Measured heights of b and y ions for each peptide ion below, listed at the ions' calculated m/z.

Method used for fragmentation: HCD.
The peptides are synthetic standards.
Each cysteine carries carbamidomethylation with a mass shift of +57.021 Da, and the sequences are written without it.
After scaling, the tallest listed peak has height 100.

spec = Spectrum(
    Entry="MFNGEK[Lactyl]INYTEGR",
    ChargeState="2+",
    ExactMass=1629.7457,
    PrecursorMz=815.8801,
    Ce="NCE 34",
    data=[(175.119, 19, "y1"), (232.140, 34, "y2"), (279.116, 21, "b2"), (361.183, 10, "y3"), (393.159, 6, "b3"), (450.181, 5, "b4"), (462.231, 29, "y4"), (526.772, 2, "y8(2+)"), (579.223, 4, "b5"), (625.294, 28, "y5"), (739.337, 100, "y6"), (852.421, 72, "y7"), (1052.537, 61, "y8"), (1181.580, 20, "y9"), (1238.601, 54, "y10"), (1352.644, 43, "y11"), (1499.713, 5, "y12")]
)

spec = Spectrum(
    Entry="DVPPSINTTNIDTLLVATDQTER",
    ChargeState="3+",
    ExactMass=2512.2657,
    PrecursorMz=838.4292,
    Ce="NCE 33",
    data=[(175.119, 21, "y1"), (215.103, 9, "b2"), (304.162, 8, "y2"), (312.155, 15, "b3"), (405.209, 6, "y3"), (409.208, 2, "b4"), (533.268, 29, "y4"), (609.324, 4, "b6"), (648.295, 20, "y5"), (749.342, 50, "y6"), (820.380, 100, "y7"), (919.448, 81, "y8"), (925.463, 2, "b9"), (1032.532, 46, "y9"), (1039.505, 3, "b10"), (1145.616, 6, "y10"), (1150.092, 4, "y21(2+)"), (1152.589, 6, "b11"), (1246.664, 6, "y11"), (1361.691, 8, "y12"), (1368.664, 7, "b13"), (1481.748, 3, "b14")]
)

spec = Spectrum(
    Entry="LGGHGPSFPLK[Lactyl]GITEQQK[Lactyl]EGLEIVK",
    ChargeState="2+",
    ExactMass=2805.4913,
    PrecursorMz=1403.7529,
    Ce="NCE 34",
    data=[(147.113, 36, "y1"), (171.113, 15, "b2"), (246.181, 23, "y2"), (359.265, 23, "y3"), (365.193, 45, "b4"), (422.215, 79, "b5"), (488.308, 32, "y4"), (519.267, 11, "b6"), (606.299, 29, "b7"), (658.413, 40, "y6"), (753.368, 100, "b8"), (787.456, 30, "y7"), (963.505, 24, "b10"), (987.572, 41, "y8"), (1163.621, 42, "b11"), (1220.642, 17, "b12"), (1221.660, 19, "y21(2+)"), (1333.726, 26, "b13"), (1473.780, 13, "y12"), (1643.885, 14, "y14")]
)

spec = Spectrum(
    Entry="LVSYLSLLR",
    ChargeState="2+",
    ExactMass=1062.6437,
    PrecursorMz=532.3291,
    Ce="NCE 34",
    data=[(175.119, 15, "y1"), (213.160, 13, "b2"), (288.203, 4, "y2"), (300.192, 3, "b3"), (401.287, 1, "y3"), (488.319, 12, "y4"), (601.403, 17, "y5"), (764.466, 11, "y6"), (851.499, 100, "y7"), (950.567, 9, "y8")]
)

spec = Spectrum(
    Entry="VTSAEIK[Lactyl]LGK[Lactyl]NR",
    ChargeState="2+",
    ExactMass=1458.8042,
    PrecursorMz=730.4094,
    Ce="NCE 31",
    data=[(175.119, 38, "y1"), (201.123, 35, "b2"), (288.155, 8, "b3"), (289.162, 9, "y2"), (359.193, 21, "b4"), (488.235, 7, "b5"), (489.278, 13, "y3"), (546.299, 100, "y4"), (586.332, 3, "b10(2+)"), (601.319, 8, "b6"), (643.354, 8, "b11(2+)"), (659.383, 68, "y5"), (859.500, 61, "y6"), (972.584, 45, "y7"), (1101.626, 23, "y8"), (1172.663, 7, "y9"), (1259.695, 21, "y10"), (1360.743, 3, "y11")]
)

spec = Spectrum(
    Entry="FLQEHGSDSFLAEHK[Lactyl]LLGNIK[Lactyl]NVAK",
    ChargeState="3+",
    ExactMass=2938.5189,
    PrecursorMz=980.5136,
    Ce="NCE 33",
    data=[(147.113, 65, "y1"), (218.150, 72, "y2"), (261.160, 35, "b2"), (317.218, 32, "y3"), (389.218, 35, "b3"), (431.261, 52, "y4"), (518.261, 21, "b4"), (631.377, 48, "y5"), (655.320, 31, "b5"), (712.341, 18, "b6"), (739.938, 22, "y12(2+)"), (744.461, 16, "y6"), (799.865, 40, "b14(2+)"), (858.504, 27, "y7"), (899.923, 66, "b15(2+)"), (914.400, 31, "b8"), (915.526, 100, "y8"), (956.465, 55, "b16(2+)"), (1001.432, 22, "b9"), (1013.007, 31, "b17(2+)"), (1028.610, 74, "y9"), (1041.518, 23, "b18(2+)"), (1098.540, 57, "b19(2+)"), (1141.694, 84, "y10"), (1143.110, 33, "y20(2+)"), (1148.501, 20, "b10"), (1155.082, 56, "b20(2+)"), (1261.585, 25, "b11"), (1332.622, 28, "b12"), (1341.810, 28, "y11"), (1461.664, 62, "b13"), (1478.869, 19, "y12"), (1598.723, 17, "b14")]
)

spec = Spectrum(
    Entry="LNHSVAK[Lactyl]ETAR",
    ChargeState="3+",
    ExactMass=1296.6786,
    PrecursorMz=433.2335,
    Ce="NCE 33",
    data=[(175.119, 37, "y1"), (228.134, 2, "b2"), (246.156, 18, "y2"), (311.669, 1, "b6(2+)"), (338.685, 7, "y5(2+)"), (347.204, 63, "y3"), (365.193, 15, "b3"), (452.225, 20, "b4"), (476.246, 100, "y4"), (476.248, 100, "b8(2+)"), (526.772, 1, "b9(2+)"), (551.294, 15, "b5"), (622.331, 22, "b6"), (676.362, 31, "y5"), (747.400, 17, "y6"), (822.447, 3, "b7"), (846.468, 3, "y7"), (933.500, 8, "y8")]
)

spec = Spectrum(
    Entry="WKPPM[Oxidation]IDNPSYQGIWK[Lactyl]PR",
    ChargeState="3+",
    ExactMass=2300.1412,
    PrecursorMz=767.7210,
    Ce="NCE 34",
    data=[(175.119, 54, "y1"), (255.147, 7, "b4(2+)"), (272.172, 47, "y2"), (315.182, 11, "b2"), (385.207, 6, "b6(2+)"), (472.288, 15, "y3"), (652.343, 26, "y10(2+)"), (658.367, 68, "y4"), (771.451, 19, "y5"), (828.473, 100, "y6"), (956.531, 40, "y7"), (998.476, 7, "b8"), (1119.595, 31, "y8"), (1206.627, 19, "y9"), (1303.679, 9, "y10")]
)

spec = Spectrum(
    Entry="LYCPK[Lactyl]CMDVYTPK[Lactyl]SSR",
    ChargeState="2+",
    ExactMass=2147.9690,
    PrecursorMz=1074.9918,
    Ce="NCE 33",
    data=[(175.119, 10, "y1"), (262.151, 6, "y2"), (277.155, 26, "b2"), (349.183, 12, "y3"), (646.352, 100, "y5"), (747.400, 42, "y6"), (910.463, 61, "y7"), (1009.531, 43, "y8"), (1124.558, 45, "y9"), (1255.599, 44, "y10")]
)

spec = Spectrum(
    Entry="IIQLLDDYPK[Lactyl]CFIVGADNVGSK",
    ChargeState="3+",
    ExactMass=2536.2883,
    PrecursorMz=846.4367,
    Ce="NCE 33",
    data=[(147.113, 8, "y1"), (227.175, 15, "b2"), (234.145, 5, "y2"), (291.166, 26, "y3"), (355.234, 52, "b3"), (390.235, 12, "y4"), (423.719, 1, "y9(2+)"), (468.318, 25, "b4"), (504.278, 18, "y5"), (581.402, 10, "b5"), (619.305, 14, "y6"), (636.348, 3, "b10(2+)"), (690.342, 18, "y7"), (696.429, 4, "b6"), (747.363, 100, "y8"), (811.456, 10, "b7"), (846.432, 94, "y9"), (959.516, 25, "y10"), (974.519, 27, "b8"), (1071.572, 2, "b9"), (1106.584, 15, "y11"), (1271.688, 4, "b10")]
)